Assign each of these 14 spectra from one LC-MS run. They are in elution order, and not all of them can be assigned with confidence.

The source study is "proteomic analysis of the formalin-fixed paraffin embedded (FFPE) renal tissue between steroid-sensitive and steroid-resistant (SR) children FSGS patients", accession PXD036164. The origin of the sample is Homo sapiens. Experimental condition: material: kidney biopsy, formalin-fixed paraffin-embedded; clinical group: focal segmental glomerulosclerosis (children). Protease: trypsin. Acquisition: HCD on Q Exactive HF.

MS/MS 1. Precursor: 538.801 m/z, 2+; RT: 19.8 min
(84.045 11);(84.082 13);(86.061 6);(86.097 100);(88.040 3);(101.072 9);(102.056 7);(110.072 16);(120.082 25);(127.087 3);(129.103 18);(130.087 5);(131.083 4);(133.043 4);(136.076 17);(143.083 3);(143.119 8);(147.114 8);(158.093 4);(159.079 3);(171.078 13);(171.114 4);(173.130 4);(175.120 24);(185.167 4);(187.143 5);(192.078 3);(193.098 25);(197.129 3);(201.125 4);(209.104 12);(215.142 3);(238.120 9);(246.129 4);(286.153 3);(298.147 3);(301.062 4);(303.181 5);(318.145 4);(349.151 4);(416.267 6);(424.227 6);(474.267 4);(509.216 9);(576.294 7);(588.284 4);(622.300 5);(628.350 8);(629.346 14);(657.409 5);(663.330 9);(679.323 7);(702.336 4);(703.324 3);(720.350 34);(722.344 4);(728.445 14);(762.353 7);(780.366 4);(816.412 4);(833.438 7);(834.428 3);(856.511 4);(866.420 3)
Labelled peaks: 175.120 y1 +R | 657.409 y6 | 728.445 y7 +A | 856.511 y8 +Q | 349.151 b2 +(+57.02)-YQ | 158.093 y1-NH3 | 193.098 a1 | 84.045 imm. Q-NH3 | 86.097 imm. L/I | 101.072 imm. Q | 136.076 imm. Y
Best match: (+57.02)-YQAAVQALR [uncertain, 55%]

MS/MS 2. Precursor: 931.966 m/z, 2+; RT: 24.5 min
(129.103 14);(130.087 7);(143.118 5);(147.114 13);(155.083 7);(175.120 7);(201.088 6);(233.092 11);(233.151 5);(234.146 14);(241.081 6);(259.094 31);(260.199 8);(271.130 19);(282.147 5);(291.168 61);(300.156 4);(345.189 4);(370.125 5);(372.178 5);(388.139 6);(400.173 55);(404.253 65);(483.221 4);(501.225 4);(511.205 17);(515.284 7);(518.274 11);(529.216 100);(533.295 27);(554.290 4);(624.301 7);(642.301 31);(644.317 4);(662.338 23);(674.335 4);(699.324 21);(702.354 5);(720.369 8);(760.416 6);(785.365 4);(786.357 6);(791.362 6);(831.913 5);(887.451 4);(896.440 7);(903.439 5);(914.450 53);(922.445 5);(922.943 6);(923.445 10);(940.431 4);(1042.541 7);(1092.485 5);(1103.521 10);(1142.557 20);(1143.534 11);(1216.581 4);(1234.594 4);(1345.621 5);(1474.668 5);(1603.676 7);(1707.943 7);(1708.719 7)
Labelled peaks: 147.114 y1 +K | 260.199 y2 +L | 518.274 y4 +EE | 760.416 y6 +LE | 1092.485 y9 +C(+57.02)GD | 1234.594 y10 +K(+14.02) | 674.335 y11++ +L | 831.913 y14++ +VSE | 896.440 y15++ +E | 201.088 b2 +AE | 300.156 b3 +V | 1103.521 b10 | 1216.581 b11 +L | 1345.621 b12 +E | 1474.668 b13 +E | 129.103 y1-H2O | 130.087 y1-NH3 | 914.450 y8-H2O | 282.147 b3-H2O | 922.943 p-H2O++ | 923.445 p-NH3++ | 372.178 internal LEE
Best match: AEVSELK(+14.02)C(+57.02)GDLEEELK [probable, 90%]
Monoisotopic mass: 1861.8979 Da
Matched intensity: 23%
Protein's organism: Homo sapiens

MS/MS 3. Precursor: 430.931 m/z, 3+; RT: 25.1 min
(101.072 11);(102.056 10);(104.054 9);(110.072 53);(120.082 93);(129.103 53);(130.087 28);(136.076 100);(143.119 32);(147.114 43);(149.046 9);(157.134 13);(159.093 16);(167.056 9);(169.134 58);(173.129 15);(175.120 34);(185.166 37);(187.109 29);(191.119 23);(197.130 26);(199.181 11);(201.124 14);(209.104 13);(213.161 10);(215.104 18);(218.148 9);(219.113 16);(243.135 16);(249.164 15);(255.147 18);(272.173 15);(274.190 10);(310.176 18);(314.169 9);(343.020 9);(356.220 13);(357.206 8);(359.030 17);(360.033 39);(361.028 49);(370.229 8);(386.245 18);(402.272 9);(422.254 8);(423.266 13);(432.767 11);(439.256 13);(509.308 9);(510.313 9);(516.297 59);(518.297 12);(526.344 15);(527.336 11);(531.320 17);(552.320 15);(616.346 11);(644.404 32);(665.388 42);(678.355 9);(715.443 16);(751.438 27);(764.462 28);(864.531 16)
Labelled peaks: 147.114 y1 +K | 310.176 y2 +Y | 423.266 y3 +I | 751.438 y6 +GEK(+14.02) | 864.531 y7 +I | 432.767 y7++ | 213.161 b2 +IV | 129.103 y1-H2O | 130.087 y1-NH3 | 185.166 a2 | 102.056 imm. E | 136.076 imm. Y
Best match: IVDVIGEK(+14.02)IYK [uncertain, 55%]; else IVDVIGE(+14.02)KIYK [outside chance, 20%]
Too few site-determining ions to place the modification firmly.

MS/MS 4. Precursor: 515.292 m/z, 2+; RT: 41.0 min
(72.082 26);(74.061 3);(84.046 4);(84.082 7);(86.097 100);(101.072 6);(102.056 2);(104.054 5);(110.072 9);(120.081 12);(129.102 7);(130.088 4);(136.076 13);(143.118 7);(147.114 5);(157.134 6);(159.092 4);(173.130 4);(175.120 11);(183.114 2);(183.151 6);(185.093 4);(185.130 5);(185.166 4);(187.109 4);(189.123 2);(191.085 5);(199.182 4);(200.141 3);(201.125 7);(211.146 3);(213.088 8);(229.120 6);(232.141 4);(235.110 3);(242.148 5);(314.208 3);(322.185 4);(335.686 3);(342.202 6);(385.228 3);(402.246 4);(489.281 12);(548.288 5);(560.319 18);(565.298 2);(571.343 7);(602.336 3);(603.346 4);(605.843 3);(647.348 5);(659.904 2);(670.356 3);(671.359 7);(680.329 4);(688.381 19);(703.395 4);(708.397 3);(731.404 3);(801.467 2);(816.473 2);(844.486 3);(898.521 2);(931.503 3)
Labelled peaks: 175.120 y1 +R | 232.141 y2 +G | 402.246 y4 +GL | 489.281 y5 +S | 560.319 y6 +A | 688.381 y7 +Q | 801.467 y8 +L | 229.120 b2 +(+27.99)-SL | 342.202 b3 +L | 670.356 y7-H2O | 671.359 y7-NH3 | 335.686 y7-H2O++ | 201.125 a2 | 314.208 a3 | 84.046 imm. Q-NH3 | 86.097 imm. L/I | 101.072 imm. Q
Best match: (+27.99)-SLLQASGLGR [probable, 85%]
Monoisotopic mass: 1028.5615 Da
Matched intensity: 48%
Protein's organism: Homo sapiens

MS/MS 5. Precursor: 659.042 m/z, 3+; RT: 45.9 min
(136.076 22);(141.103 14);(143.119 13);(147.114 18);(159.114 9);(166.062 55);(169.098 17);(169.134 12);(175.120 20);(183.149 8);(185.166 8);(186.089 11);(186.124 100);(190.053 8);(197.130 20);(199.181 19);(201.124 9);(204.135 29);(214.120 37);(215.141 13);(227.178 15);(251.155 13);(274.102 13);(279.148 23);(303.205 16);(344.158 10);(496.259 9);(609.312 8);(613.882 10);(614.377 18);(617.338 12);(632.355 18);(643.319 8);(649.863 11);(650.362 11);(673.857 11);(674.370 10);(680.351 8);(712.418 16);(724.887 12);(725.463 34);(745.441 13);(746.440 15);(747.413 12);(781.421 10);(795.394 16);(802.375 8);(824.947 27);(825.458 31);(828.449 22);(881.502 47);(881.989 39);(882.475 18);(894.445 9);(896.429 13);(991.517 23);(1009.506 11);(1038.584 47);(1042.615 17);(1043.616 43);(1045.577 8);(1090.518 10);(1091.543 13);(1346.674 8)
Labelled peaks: 147.114 y1 +K | 204.135 y2 +G | 303.205 y3 +V | 617.338 y11++ | 674.370 y12++ +N | 724.887 y13++ +T | 781.421 y14++ +L | 824.947 y15++ +S | 881.502 y16++ +L | 214.120 b2 +NV | 649.863 b12-H2O++ | 650.362 b12-NH3++ | 828.449 b15-NH3++ | 186.124 a2
Best match: NVLSLTNK(+14.02)GEVFNELVGK [uncertain, 50%]; else NVLSLTNKGEVFNE(+14.02)LVGK [outside chance, 20%]; else NVLSLTNKGE(+14.02)VFNELVGK [outside chance, 20%]
Too few site-determining ions to place the modification firmly.
Protein's organism: Homo sapiens

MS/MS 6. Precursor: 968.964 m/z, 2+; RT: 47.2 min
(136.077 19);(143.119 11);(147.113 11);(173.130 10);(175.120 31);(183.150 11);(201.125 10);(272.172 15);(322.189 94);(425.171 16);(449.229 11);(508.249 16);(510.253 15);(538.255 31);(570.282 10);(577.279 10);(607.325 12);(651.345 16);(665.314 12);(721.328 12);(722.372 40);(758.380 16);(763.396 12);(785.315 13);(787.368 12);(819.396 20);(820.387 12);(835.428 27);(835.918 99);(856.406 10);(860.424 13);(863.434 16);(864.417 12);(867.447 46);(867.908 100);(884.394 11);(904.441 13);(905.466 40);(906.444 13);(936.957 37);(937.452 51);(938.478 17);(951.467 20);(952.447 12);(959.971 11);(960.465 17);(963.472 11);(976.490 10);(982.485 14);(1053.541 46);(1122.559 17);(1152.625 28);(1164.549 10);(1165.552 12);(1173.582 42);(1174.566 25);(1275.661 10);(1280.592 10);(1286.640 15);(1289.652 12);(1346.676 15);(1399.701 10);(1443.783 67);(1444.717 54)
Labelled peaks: 175.120 y1 +R | 322.189 y2 +F | 508.249 y4 +AD | 607.325 y5 +V | 982.485 y8 +DFL | 1053.541 y9 +A | 1152.625 y10 +V | 1289.652 y11 +H | 1346.676 y12 +G | 722.372 y13++ +P | 785.315 b8 | 936.957 p-CH4SO++ | 577.279 internal PGHVAD | 937.452 p-CH4SO++ 13C
Best match: MGSM(+15.99)APGHVADFLVADFR [favoured, 80%]; else M(+15.99)GSMAPGHVADFLVADFR [outside chance, 15%]
Too few site-determining ions to place the modification firmly.
Protein's organism: Homo sapiens

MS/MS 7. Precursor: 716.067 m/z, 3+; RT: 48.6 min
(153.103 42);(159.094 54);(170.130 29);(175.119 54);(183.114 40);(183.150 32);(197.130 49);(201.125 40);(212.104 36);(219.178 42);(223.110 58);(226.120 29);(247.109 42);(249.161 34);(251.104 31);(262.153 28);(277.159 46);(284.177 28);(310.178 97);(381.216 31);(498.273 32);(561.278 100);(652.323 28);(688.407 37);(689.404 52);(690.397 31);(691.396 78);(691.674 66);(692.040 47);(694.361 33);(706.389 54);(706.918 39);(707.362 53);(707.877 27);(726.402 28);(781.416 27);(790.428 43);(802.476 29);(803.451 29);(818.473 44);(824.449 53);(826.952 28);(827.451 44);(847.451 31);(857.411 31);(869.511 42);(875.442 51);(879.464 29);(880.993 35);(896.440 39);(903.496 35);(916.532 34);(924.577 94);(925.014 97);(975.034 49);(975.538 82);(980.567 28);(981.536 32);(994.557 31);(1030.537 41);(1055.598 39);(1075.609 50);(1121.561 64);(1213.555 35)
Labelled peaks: 310.178 y2 +YK | 994.557 y8 | 826.952 y14++ | 975.538 y17++ +PTV | 197.130 b2 +VP | 159.094 imm. W | 827.451 y14++ 13C
Best match: VPPTVTNAVSWRSEGIK(+14.02)YK [outside chance, 20%]; else VPPTVTNAVSWRSE(+14.02)GIKYK [outside chance, 10%]; else VPPTVTNAVSWR(+14.02)SEGIKYK [outside chance, 5%]
Too few site-determining ions to place the modification firmly.

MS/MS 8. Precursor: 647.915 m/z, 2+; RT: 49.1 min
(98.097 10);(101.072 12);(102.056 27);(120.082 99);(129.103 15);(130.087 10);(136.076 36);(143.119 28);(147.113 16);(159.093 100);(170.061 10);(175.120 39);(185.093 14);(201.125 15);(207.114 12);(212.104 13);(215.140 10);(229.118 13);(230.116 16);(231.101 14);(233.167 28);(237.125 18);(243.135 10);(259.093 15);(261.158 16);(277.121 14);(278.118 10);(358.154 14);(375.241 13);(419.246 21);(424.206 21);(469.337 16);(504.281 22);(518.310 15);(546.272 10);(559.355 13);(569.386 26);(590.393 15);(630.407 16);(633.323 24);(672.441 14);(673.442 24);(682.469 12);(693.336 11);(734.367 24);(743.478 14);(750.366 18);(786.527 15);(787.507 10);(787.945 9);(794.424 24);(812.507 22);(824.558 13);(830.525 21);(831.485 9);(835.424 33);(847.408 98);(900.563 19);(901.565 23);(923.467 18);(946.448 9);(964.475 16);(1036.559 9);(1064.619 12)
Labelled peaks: 175.120 y1 +R | 569.386 y5 | 682.469 y6 +I | 824.558 y7 +K(+14.02) | 469.337 y8++ +I | 590.393 y10++ +LE | 229.118 b2 +DL | 358.154 b3 +E | 201.125 a2 | 102.056 imm. E
Best match: DLEIK(+14.02)IPVVVR [uncertain, 40%]

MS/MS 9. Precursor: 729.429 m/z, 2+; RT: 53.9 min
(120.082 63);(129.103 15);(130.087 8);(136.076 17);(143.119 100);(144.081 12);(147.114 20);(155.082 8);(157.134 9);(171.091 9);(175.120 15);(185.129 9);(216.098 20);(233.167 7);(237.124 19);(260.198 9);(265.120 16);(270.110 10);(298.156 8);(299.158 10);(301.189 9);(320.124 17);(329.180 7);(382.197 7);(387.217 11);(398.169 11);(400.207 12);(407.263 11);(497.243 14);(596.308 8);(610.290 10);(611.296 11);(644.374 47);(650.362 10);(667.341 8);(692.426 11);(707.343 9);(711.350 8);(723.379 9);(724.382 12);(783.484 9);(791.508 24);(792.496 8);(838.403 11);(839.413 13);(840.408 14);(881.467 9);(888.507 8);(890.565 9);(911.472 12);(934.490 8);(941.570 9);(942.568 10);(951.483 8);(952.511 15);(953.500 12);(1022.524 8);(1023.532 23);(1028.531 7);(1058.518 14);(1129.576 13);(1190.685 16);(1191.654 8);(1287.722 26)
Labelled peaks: 147.114 y1 +K | 260.198 y2 +I | 407.263 y3 +F | 692.426 y6 +SVV | 791.508 y7 +V | 890.565 y8 +V | 1190.685 y11 +GDQ | 1287.722 y12 +P | 644.374 y12++ | 667.341 b6 | 952.511 b9 +VSV | 129.103 y1-H2O | 130.087 y1-NH3 | 934.490 b9-H2O | 143.119 a1 | 155.082 internal PG | 270.110 internal PGD | 398.169 internal PGDQ | 596.308 internal PGDQVV | 120.082 imm. F
Best match: (+57.02)-IPGDQVVSVVFIK [probable, 90%]
Monoisotopic mass: 1456.8290 Da
Matched intensity: 46%
Protein's organism: Homo sapiens

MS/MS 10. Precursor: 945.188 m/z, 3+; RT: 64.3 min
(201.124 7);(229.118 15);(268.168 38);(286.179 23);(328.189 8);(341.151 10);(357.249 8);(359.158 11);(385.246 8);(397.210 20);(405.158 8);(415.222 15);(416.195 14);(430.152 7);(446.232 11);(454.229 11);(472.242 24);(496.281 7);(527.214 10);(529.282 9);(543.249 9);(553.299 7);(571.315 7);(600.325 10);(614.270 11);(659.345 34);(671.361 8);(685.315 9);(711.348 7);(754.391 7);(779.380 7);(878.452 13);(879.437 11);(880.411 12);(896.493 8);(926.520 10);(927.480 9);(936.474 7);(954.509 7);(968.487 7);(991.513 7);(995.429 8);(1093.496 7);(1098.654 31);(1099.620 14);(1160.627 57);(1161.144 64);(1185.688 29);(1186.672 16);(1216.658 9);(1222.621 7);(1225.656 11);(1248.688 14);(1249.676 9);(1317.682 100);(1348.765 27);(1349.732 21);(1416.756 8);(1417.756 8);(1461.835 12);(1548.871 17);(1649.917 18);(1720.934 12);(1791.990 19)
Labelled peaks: 1098.654 y10 | 1185.688 y11 +S | 1461.835 y13 +LY | 1548.871 y14 +S | 1649.917 y15 +T | 1791.990 y17 +AA | 896.493 y17++ | 1160.627 y22++ | 286.179 b3 +VSV | 385.246 b4 +V | 268.168 b3-H2O | 496.281 b5-H2O | 357.249 a4 | 328.189 internal VVE | 415.222 internal SVVE | 416.195 internal PGNF | 529.282 internal PGNFI
Best match: VSVVEPGNFIAATSLYSPESIQAIAK(+14.02)K [outside chance, 25%]; else VSVVEPGNFIAATSLYSPE(+14.02)SIQAIAKK [outside chance, 10%]
Too few site-determining ions to place the modification firmly.

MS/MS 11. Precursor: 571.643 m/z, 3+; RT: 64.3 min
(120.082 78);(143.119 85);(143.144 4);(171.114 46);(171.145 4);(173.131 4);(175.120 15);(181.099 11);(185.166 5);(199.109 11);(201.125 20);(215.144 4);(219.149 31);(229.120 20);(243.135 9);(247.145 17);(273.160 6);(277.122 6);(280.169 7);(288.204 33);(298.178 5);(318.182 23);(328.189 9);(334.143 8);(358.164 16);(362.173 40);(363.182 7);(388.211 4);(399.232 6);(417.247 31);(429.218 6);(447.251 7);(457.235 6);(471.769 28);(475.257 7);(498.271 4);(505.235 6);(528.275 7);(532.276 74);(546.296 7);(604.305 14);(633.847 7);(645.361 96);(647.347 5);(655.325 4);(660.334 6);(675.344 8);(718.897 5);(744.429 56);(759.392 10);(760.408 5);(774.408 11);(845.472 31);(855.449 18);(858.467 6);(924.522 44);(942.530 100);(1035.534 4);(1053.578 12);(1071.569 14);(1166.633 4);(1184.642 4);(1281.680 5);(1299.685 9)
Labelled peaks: 175.120 y1 +R | 273.160 y4++ +EIQ | 660.334 y5 +D | 759.392 y6 +V | 858.467 y7 +V | 498.271 y8++ +H | 633.847 y11++ +TLG | 718.897 y13++ +GL | 277.122 b2 +(+27.99)-TF | 334.143 b3 +G | 855.449 b8 | 1053.578 b10 +VV | 399.232 y3-NH3 | 528.275 y4-NH3 | 1035.534 y9-NH3 | 429.218 b4-H2O | 120.082 imm. F
Best match: (+27.99)-TFGLTLGHVVDEIQR [uncertain, 60%]; else T(+27.99)FGLTLGHVVDEIQR [outside chance, 10%]
Too few site-determining ions to place the modification firmly.

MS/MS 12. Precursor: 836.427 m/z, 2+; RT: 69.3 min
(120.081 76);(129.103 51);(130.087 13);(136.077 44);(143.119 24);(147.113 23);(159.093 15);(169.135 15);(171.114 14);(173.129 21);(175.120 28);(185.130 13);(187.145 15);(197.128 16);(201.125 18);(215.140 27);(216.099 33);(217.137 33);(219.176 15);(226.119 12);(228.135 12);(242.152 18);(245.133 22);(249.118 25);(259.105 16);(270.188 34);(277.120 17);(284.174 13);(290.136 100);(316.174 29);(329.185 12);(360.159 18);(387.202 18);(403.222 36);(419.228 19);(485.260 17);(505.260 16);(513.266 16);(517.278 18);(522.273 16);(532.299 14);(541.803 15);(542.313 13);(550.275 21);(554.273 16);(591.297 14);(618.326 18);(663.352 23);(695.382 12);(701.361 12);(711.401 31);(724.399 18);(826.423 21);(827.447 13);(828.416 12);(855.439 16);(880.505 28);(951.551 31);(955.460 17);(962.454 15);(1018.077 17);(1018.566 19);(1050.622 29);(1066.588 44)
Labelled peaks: 290.136 y2 +K(+27.99)D | 403.222 y3 +L | 245.133 b2 +ML | 316.174 b3 +A | 387.202 b4 +A | 550.275 b5 +Y | 663.352 b6 +L | 826.423 b7 +Y | 955.460 b8 +E | 513.266 y4-H2O | 828.416 y7-H2O | 217.137 a2 | 329.185 internal SQL | 419.228 internal LAAY | 136.077 imm. Y
Best match: MLAAYLYEVSQLK(+27.99)D [probable, 90%]
Monoisotopic mass: 1670.8226 Da
Matched intensity: 29%
Protein's organism: Homo sapiens

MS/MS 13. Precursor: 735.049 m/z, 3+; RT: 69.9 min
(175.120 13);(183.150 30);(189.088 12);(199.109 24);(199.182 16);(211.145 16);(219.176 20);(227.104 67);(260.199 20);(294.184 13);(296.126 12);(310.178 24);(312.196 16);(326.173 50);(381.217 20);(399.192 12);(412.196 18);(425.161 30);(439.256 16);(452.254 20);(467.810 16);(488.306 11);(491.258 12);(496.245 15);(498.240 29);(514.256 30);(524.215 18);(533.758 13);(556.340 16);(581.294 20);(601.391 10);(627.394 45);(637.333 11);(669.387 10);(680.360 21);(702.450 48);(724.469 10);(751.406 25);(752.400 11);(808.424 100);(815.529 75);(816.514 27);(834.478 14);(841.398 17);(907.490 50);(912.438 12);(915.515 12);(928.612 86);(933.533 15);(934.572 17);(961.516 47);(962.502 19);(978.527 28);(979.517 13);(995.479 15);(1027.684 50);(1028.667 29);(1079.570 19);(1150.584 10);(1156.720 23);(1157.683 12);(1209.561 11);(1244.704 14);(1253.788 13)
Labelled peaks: 294.184 y2 +FK | 381.217 y3 +S | 452.254 y4 +A | 581.294 y5 +E | 680.360 y6 +V | 751.406 y7 +A | 808.424 y8 +G | 907.490 y9 +V | 978.527 y10 +A | 1079.570 y11 +T | 310.178 b3 +(+27.99)-LAP | 961.516 y10-NH3 | 399.192 internal PTEA | 514.256 internal PITSD
Best match: (+27.99)-LAPITSDPTEATAVGAVEASFK [probable, 85%]
Monoisotopic mass: 2202.1056 Da
Matched intensity: 28%
Protein's organism: Homo sapiens

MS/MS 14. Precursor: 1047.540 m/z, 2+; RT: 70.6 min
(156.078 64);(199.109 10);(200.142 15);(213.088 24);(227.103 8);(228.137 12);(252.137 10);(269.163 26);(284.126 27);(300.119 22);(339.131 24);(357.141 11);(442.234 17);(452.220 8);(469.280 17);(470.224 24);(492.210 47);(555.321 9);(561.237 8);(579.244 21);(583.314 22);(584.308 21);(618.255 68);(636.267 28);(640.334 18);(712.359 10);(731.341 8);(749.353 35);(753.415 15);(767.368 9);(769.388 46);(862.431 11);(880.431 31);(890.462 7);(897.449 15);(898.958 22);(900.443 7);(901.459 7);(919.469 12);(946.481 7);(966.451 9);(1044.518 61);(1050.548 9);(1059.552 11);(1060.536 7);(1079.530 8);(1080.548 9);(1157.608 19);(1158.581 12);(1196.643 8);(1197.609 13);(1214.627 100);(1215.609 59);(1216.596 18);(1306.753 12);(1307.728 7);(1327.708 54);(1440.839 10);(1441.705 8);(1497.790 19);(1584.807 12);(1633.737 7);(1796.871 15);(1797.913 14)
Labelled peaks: 156.078 y1 +H | 269.163 y2 +L | 469.280 y4 +SL | 584.308 y5 +N(+0.98) | 712.359 y6 +Q | 769.388 y7 +G | 897.449 y8 +Q | 1044.518 y9 +F | 1157.608 y10 +L | 1214.627 y11 +G | 1327.708 y12 +L | 1497.790 y14 +GL | 898.958 y17++ +PDS | 227.103 b2 +EP | 767.368 b8 | 880.431 b9 +L | 1050.548 b11 +GL | 1197.609 b12 +F | 890.462 y17-NH3++ | 492.210 b5-H2O | 579.244 b6-H2O | 636.267 b7-H2O | 749.353 b8-H2O | 862.431 b9-H2O | 919.469 b10-H2O | 199.109 a2 | 213.088 internal PD | 284.126 internal APD | 300.119 internal PDS | 357.141 internal PDSG | 470.224 internal PDSGL | 583.314 internal PDSGLL
Best match: EPAPDSGLLGLFQGQN(+0.98)SLLH [probable, 95%]
Monoisotopic mass: 2093.0429 Da
Matched intensity: 65%
Protein's organism: Homo sapiens